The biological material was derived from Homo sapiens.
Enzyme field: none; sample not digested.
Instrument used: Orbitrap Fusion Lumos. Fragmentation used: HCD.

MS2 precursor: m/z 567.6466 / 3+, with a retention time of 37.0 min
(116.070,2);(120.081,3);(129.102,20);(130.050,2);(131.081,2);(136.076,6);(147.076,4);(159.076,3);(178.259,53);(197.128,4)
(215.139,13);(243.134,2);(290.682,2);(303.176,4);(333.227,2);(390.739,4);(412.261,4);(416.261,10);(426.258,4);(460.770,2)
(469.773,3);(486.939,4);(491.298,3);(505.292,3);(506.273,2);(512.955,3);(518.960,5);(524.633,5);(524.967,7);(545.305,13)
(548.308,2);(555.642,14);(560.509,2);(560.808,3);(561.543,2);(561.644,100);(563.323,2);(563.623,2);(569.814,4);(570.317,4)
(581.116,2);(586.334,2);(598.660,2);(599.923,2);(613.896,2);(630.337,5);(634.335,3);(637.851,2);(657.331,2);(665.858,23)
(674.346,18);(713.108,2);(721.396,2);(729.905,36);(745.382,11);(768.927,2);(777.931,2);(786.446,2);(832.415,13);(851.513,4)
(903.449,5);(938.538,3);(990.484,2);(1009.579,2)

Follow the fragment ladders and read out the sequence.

Precursor: m/z 567.6466; charge: 3+; neutral mass: 1699.918 Da.

Series: y; read from: C-terminus; start: water plus a proton (19.018):
y1 147.076: +128.058 = Q
y2 303.176: +156.100 = R
y3 416.261: +113.085 = L/I
y4 545.305: +129.044 = E
y5 674.346: +129.041 = E
y6 745.382: +71.036 = A
y7 832.415: +87.033 = S
y8 903.449: +71.034 = A
y9 990.484: +87.035 = S
Final y -> MH+: 710.44 = a stretch of undetermined residues

What the steps support is [gap 710.44]SASAEELRQ; they leave the rest open. L = Leu or Ile.

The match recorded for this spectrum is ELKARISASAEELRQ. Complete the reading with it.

- ELKARI: calculated 710.444, observed 710.44
The peptide's calculated mass is 1699.922 Da.

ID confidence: 99%
Marked peaks: 130.050 y1-NH3, 131.081 SA-CO internal, 147.076 y1, 159.076 SA internal, 215.139 a2, 243.134 b2, 290.682 b5-H2O++, 303.176 y2, 390.739 b7-H2O++, 416.261 y3, 426.258 b8-H2O++, 469.773 b9-H2O++, 486.939 y13+++, 505.292 b10-H2O++, 524.633 y14+++, 524.967 y14+++ isotope, 545.305 y4, 561.644 precursor-H2O+++, 569.814 b11-H2O++, 570.317 b11-H2O++ isotope, 630.337 y11++, 634.335 b12-H2O++, 665.858 y12++, 674.346 y5, 721.396 y13-NH3++, 729.905 y13++, 745.382 y6, 768.927 b14-H2O++, 777.931 b14++, 786.446 y14++, 832.415 y7, 851.513 b8-H2O, 903.449 y8, 938.538 b9-H2O, 990.484 y9, 1009.579 b10-H2O